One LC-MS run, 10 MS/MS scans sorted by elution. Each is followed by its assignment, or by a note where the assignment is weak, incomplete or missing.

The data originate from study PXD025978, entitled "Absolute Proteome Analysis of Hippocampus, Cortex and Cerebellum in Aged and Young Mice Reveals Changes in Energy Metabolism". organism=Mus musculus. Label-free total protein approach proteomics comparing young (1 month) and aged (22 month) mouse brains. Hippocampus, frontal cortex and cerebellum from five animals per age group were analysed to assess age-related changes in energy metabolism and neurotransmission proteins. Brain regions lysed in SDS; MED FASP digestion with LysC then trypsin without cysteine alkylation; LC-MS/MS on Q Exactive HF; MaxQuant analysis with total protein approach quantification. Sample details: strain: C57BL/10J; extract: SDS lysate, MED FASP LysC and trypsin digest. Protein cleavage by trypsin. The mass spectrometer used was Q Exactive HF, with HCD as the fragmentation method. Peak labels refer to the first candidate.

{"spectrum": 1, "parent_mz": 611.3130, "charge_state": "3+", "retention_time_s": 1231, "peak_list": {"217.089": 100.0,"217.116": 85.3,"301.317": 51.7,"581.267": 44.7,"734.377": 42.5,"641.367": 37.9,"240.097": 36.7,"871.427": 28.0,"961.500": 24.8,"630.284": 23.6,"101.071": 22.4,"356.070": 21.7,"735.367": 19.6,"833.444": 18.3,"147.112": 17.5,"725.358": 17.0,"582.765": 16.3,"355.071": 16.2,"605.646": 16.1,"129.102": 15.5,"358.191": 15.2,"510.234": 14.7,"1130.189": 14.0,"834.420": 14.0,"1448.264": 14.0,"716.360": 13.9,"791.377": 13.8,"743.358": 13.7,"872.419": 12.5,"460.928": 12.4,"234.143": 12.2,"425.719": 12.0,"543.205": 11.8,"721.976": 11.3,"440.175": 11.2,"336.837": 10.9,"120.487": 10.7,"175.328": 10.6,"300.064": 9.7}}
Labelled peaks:
| m/z | ion |
|---|---|
| 147.11 | y1 |
| 234.14 | y2 |
| 734.38 | y6 |
| 833.44 | y7 |
| 961.50 | y8 |
| 630.28 | b5 |
| 743.36 | b6 |
| 871.43 | b7 |
| 735.37 | b12(2+) |
| 129.10 | y1-H2O |
| 217.12 | y2-NH3 |
| 716.36 | y6-H2O |
| 240.10 | b2-H2O |
| 725.36 | b6-H2O |
| 791.38 | b13-NH3(2+) |
| 834.42 | b14-H2O(2+) |
| 605.65 | precursor-NH3(3+) |
| 101.07 | immonium Q |
Match: Q(+0.98)QRDTIQQVSQRESK (65%) or QQ(+0.98)RDTIQQVSQRESK (30%)
Protein: Oxidation resistance protein 1 (Oxr1, Q4KMM3)
Residues: 509-523

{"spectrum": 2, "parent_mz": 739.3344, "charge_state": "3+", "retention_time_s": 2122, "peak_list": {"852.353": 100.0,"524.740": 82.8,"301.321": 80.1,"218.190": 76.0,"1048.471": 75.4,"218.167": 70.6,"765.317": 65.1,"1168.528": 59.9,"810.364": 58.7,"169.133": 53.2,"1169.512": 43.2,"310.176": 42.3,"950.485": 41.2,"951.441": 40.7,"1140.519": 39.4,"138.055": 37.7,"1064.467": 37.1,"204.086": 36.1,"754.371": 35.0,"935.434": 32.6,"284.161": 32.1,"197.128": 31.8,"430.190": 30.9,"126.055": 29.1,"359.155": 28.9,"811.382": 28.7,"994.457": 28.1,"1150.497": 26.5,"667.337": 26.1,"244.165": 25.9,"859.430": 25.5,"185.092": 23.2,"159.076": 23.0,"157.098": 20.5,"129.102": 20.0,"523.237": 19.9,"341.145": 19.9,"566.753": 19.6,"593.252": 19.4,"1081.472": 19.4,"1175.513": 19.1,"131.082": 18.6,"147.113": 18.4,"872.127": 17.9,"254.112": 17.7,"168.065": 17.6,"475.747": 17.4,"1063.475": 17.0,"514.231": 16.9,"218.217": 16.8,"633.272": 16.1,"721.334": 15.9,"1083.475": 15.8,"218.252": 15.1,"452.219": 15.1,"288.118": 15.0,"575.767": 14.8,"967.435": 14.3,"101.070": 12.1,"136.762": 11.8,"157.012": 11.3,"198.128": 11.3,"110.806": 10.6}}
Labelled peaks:
| m/z | ion |
|---|---|
| 147.11 | y1 |
| 244.17 | y2 |
| 765.32 | y6 |
| 852.35 | y7 |
| 1048.47 | y9 |
| 524.74 | y9(2+) |
| 159.08 | b2 |
| 994.46 | b10 |
| 1168.53 | b12 |
| 129.10 | y1-H2O |
| 157.10 | y3-H3PO4(2+) |
| 667.34 | y6-H3PO4 |
| 754.37 | y7-H3PO4 |
| 950.49 | y9-H3PO4 |
| 475.75 | y9-H3PO4(2+) |
| 1063.48 | b11-H2O |
| 1064.47 | b11-NH3 |
| 131.08 | a2 |
| 169.13 | internal-PV-CO |
| 185.09 | internal-PS |
| 197.13 | internal-PV |
| 284.16 | internal-SPV |
| 359.16 | internal-PSSS |
| 101.07 | immonium Q |
Match: ASSSYRGTPSSSPVSPQES(+79.97)PK (98%)
Molecular formula: C89H143N26O38P
Protein: Sorbin and SH3 domain-containing protein 1 (Sorbs1, Q62417)
Residues: 44-64
Residues the ladder does not order: A1-S2, S3-S10, P13-V14, P16-S19

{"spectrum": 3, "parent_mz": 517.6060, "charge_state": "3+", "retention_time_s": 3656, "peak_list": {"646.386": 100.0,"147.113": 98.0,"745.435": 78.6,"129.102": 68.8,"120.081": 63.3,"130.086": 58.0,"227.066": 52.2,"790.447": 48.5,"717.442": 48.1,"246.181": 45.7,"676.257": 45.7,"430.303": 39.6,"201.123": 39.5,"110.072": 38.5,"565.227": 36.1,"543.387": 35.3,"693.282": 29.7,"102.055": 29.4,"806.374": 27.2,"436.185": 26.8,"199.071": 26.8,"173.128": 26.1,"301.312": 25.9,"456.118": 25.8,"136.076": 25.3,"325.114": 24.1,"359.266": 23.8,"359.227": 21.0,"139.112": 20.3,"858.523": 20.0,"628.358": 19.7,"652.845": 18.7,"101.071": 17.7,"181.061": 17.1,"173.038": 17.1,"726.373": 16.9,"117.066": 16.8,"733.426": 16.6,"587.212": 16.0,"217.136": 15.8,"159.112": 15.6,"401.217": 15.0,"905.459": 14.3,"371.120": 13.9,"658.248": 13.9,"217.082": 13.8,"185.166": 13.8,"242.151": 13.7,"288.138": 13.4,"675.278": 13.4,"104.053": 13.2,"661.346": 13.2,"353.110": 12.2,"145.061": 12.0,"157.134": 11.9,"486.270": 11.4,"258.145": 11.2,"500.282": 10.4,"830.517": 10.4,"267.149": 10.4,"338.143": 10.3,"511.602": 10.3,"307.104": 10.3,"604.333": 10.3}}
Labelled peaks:
| m/z | ion |
|---|---|
| 147.11 | y1 |
| 436.19 | y4 |
| 565.23 | y5 |
| 693.28 | y6 |
| 806.37 | y7 |
| 652.85 | y12(2+) |
| 726.37 | y13(2+) |
| 745.44 | b7 |
| 858.52 | b8 |
| 129.10 | y1-H2O |
| 130.09 | y1-NH3 |
| 258.15 | y2-H2O |
| 675.28 | y6-H2O |
| 676.26 | y6-NH3 |
| 338.14 | y6-H2O(2+) |
| 628.36 | b6-H2O |
| 717.44 | a7 |
| 511.60 | precursor-H2O(3+) |
| 101.07 | immonium Q |
| 102.06 | immonium E |
| 120.08 | immonium F |
Match: VFRVGSVLQEGCEK (99%)
Molecular formula: C67H111N19O21S
Protein: Succinate dehydrogenase [ubiquinone] flavoprotein subunit, mitochondrial (Sdha, Q8K2B3)
Residues: 525-538
Termini: one end was not made by the enzyme
Residues the ladder does not order: R3-V7, G11-E13

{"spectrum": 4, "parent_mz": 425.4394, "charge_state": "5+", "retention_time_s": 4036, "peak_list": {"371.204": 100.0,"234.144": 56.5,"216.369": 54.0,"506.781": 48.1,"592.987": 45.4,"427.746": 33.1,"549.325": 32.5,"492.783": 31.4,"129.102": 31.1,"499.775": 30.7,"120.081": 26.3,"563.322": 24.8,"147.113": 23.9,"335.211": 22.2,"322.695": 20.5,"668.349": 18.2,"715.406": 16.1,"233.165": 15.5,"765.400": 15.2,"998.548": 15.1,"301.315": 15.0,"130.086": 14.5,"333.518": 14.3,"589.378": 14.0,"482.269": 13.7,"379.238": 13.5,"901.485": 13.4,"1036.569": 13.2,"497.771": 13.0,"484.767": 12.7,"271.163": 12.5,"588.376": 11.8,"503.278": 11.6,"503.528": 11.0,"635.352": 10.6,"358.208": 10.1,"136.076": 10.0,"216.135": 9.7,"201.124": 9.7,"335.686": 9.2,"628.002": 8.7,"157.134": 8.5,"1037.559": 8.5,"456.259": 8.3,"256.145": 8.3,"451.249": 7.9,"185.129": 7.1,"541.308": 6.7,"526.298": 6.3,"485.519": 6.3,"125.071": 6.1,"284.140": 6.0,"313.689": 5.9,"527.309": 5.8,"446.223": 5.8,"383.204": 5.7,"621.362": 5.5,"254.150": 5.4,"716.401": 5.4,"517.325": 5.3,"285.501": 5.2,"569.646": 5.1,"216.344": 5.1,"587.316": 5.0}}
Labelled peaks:
| m/z | ion |
|---|---|
| 147.11 | y1 |
| 234.14 | y2 |
| 446.22 | y4 |
| 715.41 | y6 |
| 358.21 | y6(2+) |
| 901.49 | y7 |
| 451.25 | y7(2+) |
| 998.55 | y8 |
| 499.78 | y8(2+) |
| 333.52 | y8(3+) |
| 635.35 | y11(2+) |
| 185.13 | b2 |
| 427.75 | b7(2+) |
| 285.50 | b7(3+) |
| 456.26 | b8(2+) |
| 506.78 | b9(2+) |
| 563.32 | b10(2+) |
| 129.10 | y1-H2O |
| 130.09 | y1-NH3 |
| 216.14 | y2-H2O |
| 497.77 | b9-H2O(2+) |
| 157.13 | a2 |
| 482.27 | internal-LRPD |
| 765.40 | internal-PWLRPD |
Match: LAELRRN(+0.98)GTLPWLRPDSK (90%)
Molecular formula: C94H155N29O27
Protein: S-adenosylmethionine synthase isoform type-2 (Mat2a, Q3THS6)
Residues: 164-181
Residues the ladder does not order: L1-A2, E3-N7, L13-R14, P15-D16

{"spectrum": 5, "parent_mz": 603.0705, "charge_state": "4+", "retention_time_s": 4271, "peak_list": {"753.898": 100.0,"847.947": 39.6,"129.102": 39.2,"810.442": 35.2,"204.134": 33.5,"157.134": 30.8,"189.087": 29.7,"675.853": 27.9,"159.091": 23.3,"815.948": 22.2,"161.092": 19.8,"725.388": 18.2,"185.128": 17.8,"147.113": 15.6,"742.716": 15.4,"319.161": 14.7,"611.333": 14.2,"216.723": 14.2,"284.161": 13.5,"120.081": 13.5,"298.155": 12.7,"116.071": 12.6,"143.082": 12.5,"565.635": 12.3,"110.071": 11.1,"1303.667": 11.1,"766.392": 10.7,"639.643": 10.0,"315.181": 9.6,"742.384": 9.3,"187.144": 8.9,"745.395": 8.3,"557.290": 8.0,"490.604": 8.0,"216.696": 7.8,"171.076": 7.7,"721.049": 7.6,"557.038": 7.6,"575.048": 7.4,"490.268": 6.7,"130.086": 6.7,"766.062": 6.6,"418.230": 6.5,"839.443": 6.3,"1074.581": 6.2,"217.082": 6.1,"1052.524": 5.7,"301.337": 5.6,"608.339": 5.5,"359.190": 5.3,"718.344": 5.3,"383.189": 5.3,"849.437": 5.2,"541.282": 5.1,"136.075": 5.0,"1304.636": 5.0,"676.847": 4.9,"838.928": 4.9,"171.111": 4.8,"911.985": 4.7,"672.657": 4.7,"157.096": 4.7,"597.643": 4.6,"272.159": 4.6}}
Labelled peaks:
| m/z | ion |
|---|---|
| 147.11 | y1 |
| 490.27 | y13(3+) |
| 847.95 | y15(2+) |
| 565.64 | y15(3+) |
| 608.34 | y16(3+) |
| 742.38 | y19(3+) |
| 557.04 | y19(4+) |
| 766.06 | y20(3+) |
| 185.13 | b2 |
| 272.16 | b3 |
| 129.10 | y1-H2O |
| 130.09 | y1-NH3 |
| 815.95 | y15-CH4SO(2+) |
| 383.19 | b4-H2O |
| 157.13 | a2 |
| 110.07 | immonium H |
| 159.09 | immonium W |
| 490.60 | y13(3+)+i |
| 557.29 | y19(4+)+i |
| 742.72 | y19(3+)+i |
| 766.39 | y20(3+)+i |
Match: LASEWKPEIRLPSGSDHVM(+15.99)LK (35%) or LASEWKP(+15.99)EIRLPSGSDHVMLK (30%) or LASEWKPEIRLP(+15.99)SGSDHVMLK (15%) or anything else (20%)
Protein: Neural cell adhesion molecule 1 (Ncam1, P13595)
Residues: 642-662

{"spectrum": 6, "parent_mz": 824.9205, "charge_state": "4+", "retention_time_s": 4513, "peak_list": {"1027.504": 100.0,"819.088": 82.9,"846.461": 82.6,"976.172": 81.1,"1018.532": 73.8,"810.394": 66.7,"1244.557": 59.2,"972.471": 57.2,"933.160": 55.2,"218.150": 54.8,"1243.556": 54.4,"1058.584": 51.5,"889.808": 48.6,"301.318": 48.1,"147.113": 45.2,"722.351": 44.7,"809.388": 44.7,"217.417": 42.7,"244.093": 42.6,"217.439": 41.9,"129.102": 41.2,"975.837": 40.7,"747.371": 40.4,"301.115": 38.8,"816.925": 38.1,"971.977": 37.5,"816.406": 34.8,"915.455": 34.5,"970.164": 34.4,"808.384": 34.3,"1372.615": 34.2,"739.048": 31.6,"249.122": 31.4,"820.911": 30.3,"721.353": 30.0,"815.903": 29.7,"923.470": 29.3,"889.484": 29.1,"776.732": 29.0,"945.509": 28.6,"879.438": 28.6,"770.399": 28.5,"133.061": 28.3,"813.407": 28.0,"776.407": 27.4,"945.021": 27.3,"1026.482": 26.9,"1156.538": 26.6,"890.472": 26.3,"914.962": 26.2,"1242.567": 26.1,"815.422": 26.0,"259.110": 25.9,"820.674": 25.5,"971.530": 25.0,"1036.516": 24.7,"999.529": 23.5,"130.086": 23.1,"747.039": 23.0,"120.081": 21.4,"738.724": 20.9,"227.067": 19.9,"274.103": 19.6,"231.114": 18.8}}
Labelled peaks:
| m/z | ion |
|---|---|
| 147.11 | y1 |
| 218.15 | y2 |
| 879.44 | y15(2+) |
| 914.96 | y16(2+) |
| 971.98 | y17(2+) |
| 747.04 | y20(3+) |
| 274.10 | b3 |
| 1058.58 | b10 |
| 770.40 | b15(2+) |
| 129.10 | y1-H2O |
| 130.09 | y1-NH3 |
| 1027.50 | y18-NH3(2+) |
| 820.67 | precursor-NH3(4+) |
| 747.37 | y20(3+)+i |
| 915.46 | y16(2+)+i |
| 972.47 | y17(2+)+i |
Match: N(+0.98)GTILRLTTSPAQNAQQLHERIQSSSMDAK (55%) or anything else (45%)

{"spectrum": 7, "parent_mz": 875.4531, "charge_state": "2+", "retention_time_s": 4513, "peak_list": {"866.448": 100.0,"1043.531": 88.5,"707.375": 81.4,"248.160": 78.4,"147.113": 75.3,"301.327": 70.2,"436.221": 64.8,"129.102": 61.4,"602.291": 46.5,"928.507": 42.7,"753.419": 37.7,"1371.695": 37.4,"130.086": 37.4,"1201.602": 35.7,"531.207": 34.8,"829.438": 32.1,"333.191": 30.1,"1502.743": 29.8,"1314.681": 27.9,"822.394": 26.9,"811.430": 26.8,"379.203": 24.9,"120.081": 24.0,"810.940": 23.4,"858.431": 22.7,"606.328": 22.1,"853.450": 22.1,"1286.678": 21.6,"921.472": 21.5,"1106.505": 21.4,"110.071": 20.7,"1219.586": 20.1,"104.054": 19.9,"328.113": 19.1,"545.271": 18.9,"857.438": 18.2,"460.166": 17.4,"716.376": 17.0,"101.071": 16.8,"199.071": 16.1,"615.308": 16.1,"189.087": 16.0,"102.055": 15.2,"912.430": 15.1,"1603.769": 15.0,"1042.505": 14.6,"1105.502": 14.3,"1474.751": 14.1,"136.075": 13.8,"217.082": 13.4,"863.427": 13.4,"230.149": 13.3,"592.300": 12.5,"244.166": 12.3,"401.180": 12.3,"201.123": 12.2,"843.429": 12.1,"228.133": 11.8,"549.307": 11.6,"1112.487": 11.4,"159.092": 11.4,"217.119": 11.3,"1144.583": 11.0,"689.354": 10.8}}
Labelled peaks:
| m/z | ion |
|---|---|
| 147.11 | y1 |
| 248.16 | y2 |
| 379.20 | y3 |
| 436.22 | y4 |
| 549.31 | y5 |
| 606.33 | y6 |
| 707.38 | y7 |
| 822.39 | y8 |
| 921.47 | y9 |
| 753.42 | y14(2+) |
| 810.94 | y15(2+) |
| 401.18 | b3 |
| 615.31 | b5 |
| 829.44 | b7 |
| 928.51 | b8 |
| 1043.53 | b9 |
| 1144.58 | b10 |
| 1201.60 | b11 |
| 1314.68 | b12 |
| 1371.70 | b13 |
| 1502.74 | b14 |
| 1603.77 | b15 |
| 129.10 | y1-H2O |
| 130.09 | y1-NH3 |
| 230.15 | y2-H2O |
| 689.35 | y7-H2O |
| 811.43 | b7-H2O |
| 592.30 | b11-H2O(2+) |
| 102.06 | a1 |
| 217.08 | a2 |
| 1474.75 | a14 |
| 866.45 | precursor-H2O(2+) |
| 228.13 | internal-GIG |
| 104.05 | immonium M |
Match: Q(+0.98)DRTLTIVDTGIGMTK (99%)
Molecular formula: C73H128N20O27S
Protein: Heat shock protein HSP 90-alpha (Hsp90aa1, P07901)
Residues: 85-100
Residues the ladder does not order: T4-L5, T6-I7

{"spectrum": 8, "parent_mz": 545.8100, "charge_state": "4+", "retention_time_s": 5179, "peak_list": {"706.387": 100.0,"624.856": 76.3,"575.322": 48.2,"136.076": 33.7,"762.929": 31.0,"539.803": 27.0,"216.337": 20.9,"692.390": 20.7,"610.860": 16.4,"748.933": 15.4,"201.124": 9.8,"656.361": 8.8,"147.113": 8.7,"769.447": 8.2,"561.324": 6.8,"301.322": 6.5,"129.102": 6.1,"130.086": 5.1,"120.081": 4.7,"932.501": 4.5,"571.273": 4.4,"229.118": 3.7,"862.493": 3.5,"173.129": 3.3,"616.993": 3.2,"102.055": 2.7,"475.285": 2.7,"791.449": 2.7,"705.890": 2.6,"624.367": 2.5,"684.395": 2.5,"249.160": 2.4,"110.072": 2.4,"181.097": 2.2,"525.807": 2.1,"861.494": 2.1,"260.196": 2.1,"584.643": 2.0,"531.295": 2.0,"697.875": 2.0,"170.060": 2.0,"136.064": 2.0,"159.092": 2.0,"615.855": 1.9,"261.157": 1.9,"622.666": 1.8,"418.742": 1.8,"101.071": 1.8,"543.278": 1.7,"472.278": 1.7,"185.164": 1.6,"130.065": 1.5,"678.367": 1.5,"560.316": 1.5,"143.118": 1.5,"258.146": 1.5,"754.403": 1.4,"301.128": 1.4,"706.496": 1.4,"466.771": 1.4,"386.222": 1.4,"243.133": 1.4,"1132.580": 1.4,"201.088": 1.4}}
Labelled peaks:
| m/z | ion |
|---|---|
| 147.11 | y1 |
| 543.28 | y5 |
| 656.36 | y6 |
| 769.45 | y7 |
| 932.50 | y8 |
| 418.74 | b7(2+) |
| 475.29 | b8(2+) |
| 539.80 | b9(2+) |
| 575.32 | b10(2+) |
| 624.86 | b11(2+) |
| 706.39 | b12(2+) |
| 762.93 | b13(2+) |
| 129.10 | y1-H2O |
| 130.09 | y1-NH3 |
| 258.15 | y2-H2O |
| 466.77 | b8-NH3(2+) |
| 531.30 | b9-NH3(2+) |
| 615.86 | b11-H2O(2+) |
| 697.88 | b12-NH3(2+) |
| 173.13 | internal-SL-CO |
| 181.10 | internal-T(-18.01)P |
| 201.09 | internal-EA |
| 201.12 | internal-SL |
| 243.13 | internal-LE |
| 102.06 | immonium E |
| 136.08 | immonium Y |
Match: RREPLPSLEAVYLIT(-18.01)PSEK (35%) or RREPLPSLEAVYLITPSE(-18.01)K (30%) or RREPLPSLEAVYLITPS(-18.01)EK (20%)
Protein: Syntaxin-binding protein 1 (Stxbp1, O08599)
Residues: 64-82

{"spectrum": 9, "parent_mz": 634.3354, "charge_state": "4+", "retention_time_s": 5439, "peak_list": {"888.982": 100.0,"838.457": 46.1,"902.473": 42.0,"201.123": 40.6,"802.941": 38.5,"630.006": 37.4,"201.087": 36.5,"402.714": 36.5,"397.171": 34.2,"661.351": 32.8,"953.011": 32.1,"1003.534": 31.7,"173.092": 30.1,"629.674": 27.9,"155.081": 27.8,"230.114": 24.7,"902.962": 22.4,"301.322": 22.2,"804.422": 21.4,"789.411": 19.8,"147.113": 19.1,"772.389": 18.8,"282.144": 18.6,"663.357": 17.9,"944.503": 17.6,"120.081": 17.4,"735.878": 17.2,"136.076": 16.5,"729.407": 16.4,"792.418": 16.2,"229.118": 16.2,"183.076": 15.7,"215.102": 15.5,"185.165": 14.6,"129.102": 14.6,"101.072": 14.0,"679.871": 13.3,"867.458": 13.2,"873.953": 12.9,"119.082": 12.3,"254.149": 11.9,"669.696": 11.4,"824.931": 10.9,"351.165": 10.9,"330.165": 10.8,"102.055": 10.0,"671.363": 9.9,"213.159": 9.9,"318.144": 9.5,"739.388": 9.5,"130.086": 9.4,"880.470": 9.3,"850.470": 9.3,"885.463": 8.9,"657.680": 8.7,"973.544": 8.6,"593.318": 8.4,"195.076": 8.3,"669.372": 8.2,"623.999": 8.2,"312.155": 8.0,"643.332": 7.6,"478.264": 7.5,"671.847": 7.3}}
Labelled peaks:
| m/z | ion |
|---|---|
| 147.11 | y1 |
| 804.42 | y7 |
| 402.71 | y7(2+) |
| 679.87 | y12(2+) |
| 729.41 | y13(2+) |
| 802.94 | y14(2+) |
| 838.46 | y15(2+) |
| 888.98 | y16(2+) |
| 953.01 | y17(2+) |
| 1003.53 | y18(2+) |
| 201.09 | b2 |
| 129.10 | y1-H2O |
| 130.09 | y1-NH3 |
| 671.36 | y12-NH3(2+) |
| 880.47 | y16-NH3(2+) |
| 944.50 | y17-NH3(2+) |
| 183.08 | b2-H2O |
| 282.14 | b3-H2O |
| 397.17 | b4-H2O |
| 102.06 | a1 |
| 173.09 | a2 |
| 185.17 | internal-VI-CO |
| 201.12 | internal-DL-CO |
| 213.16 | internal-VI |
| 215.10 | internal-VD |
| 229.12 | internal-DL |
| 230.11 | internal-TQ |
| 312.16 | internal-DLT-H2O |
| 330.17 | internal-DLT |
| 101.07 | immonium Q |
| 120.08 | immonium F |
Match: EAVDLTQTAFVVIARDTRPSSEK via the M+1 peak (90%)
Molecular formula: C109H181N31O38
Protein: Phosphoacetylglucosamine mutase (Pgm3, Q9CYR6)
Residues: 113-135
Residues the ladder does not order: E1-A2, V3-L5, V12-D16, T17-E22

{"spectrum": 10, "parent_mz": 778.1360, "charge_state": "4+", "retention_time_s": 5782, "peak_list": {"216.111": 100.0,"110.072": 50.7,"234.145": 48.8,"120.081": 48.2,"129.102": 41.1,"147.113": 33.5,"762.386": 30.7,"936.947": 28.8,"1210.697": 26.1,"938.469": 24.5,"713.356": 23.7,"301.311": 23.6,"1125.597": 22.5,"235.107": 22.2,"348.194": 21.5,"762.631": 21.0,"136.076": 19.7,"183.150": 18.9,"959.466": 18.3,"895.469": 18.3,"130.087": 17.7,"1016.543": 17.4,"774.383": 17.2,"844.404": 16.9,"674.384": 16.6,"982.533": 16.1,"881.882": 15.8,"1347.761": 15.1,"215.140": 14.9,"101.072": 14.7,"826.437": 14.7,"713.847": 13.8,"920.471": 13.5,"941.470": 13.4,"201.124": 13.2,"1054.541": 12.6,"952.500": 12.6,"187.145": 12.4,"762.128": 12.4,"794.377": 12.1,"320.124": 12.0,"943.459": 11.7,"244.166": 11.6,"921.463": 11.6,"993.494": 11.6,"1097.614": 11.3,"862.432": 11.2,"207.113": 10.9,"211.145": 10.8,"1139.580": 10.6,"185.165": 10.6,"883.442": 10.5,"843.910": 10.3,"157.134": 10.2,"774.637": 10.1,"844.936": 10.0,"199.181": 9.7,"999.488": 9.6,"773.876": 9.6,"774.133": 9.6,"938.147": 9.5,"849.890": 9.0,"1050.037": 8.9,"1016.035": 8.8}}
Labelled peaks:
| m/z | ion |
|---|---|
| 147.11 | y1 |
| 234.15 | y2 |
| 881.88 | y15(2+) |
| 211.15 | b2 |
| 1097.61 | b9 |
| 1210.70 | b10 |
| 1347.76 | b11 |
| 674.38 | b11(2+) |
| 844.94 | b14(2+) |
| 895.47 | b15(2+) |
| 1016.04 | b17(2+) |
| 959.47 | b24(3+) |
| 129.10 | y1-H2O |
| 130.09 | y1-NH3 |
| 849.89 | y15-CH4SO(2+) |
| 183.15 | a2 |
| 773.88 | precursor-NH3(4+) |
| 101.07 | immonium Q |
| 110.07 | immonium H |
| 120.08 | immonium F |
| 774.13 | precursor-NH3(4+)+i |
| 774.38 | precursor-NH3(4+)+2i |
| 774.64 | precursor-NH3(4+)+3i |
| 1016.54 | b17(2+)+i |
Match: PLLFRPIMELHPEDTLQM(+15.99)DSHMLDSK (55%) or PLLFRPIMELHPEDTLQMDSHM(+15.99)LDSK (30%) or anything else (15%)
Protein: Leucine carboxyl methyltransferase 1 (Lcmt1, A2RTH5)
Residues: 136-161